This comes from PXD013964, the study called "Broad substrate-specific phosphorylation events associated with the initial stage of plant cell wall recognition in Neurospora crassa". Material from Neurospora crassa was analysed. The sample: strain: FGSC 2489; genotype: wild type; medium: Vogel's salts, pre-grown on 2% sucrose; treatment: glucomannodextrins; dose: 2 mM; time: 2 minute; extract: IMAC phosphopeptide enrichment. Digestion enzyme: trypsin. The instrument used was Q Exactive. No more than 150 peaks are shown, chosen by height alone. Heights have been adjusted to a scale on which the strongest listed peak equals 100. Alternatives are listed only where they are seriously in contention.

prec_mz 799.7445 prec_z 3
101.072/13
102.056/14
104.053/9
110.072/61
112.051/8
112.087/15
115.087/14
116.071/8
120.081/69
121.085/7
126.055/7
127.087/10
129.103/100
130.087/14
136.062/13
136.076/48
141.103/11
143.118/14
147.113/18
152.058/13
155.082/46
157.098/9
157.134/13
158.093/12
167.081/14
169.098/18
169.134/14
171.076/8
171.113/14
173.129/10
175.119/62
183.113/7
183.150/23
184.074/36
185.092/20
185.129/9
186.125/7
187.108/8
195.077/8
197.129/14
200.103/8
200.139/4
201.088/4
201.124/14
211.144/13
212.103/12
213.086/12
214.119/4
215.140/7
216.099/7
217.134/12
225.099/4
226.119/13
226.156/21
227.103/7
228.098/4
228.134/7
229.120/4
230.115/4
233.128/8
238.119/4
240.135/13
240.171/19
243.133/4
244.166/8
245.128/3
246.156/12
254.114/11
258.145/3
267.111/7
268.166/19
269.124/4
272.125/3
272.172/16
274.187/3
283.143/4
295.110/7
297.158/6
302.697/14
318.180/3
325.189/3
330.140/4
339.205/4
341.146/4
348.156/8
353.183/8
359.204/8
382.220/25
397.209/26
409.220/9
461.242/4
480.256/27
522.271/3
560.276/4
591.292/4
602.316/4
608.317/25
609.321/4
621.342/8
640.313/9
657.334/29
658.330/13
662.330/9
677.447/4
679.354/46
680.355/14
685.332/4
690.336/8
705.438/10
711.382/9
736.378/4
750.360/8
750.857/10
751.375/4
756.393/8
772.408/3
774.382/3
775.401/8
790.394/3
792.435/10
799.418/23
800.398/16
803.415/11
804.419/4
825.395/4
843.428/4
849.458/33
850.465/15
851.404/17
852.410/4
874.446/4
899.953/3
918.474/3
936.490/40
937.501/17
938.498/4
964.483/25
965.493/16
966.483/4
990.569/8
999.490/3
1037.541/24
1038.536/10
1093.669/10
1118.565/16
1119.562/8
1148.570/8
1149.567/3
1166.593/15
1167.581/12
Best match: KVYMVDDIPGIETSGLAQAYAR - 0.99
Modified residues: none
Theoretical neutral mass: 2396.2046 Da
Mass error: +2.9 ppm
Explained intensity: 35%
Bond coverage: 17 of 21
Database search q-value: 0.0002
Source protein: Bifunctional purine biosynthesis protein (ad-5, Q7SDI1)
Organism: Neurospora crassa
Stretches of unproven order: K1-M4, P9-G10
Interpreted peaks: imm Q (101.072); imm E (102.056); imm M (104.053); imm R-NH3 (112.087); imm Y (136.076); y1-NH3 (158.093); y1 (175.119); b2-NH3 (211.144); int(SGL-H2O) (240.135); y2 (246.156); int(SGL) (258.145); int(IPG) (268.166); int(PGIE) (397.209); y3 (409.220); y4 (480.256); b4 (522.271); y5-NH3 (591.292); y5 (608.317); y5 13C (609.321); b5 (621.342); y6-NH3 (662.330); y6 (679.354); y6 13C (680.355); b6 (736.378); y7 (792.435); y8 (849.458); y8 13C (850.465); b7 (851.404); b7 13C (852.410); y9-H2O (918.474); y9 (936.490); y9 13C (937.501); y9 13C2 (938.498); b8 (964.483); b8 13C (965.493); y10 (1037.541); y10 13C (1038.536); b10 (1118.565); b10 13C (1119.562); y11-H2O (1148.570); y11-H2O 13C (1149.567); y11 (1166.593)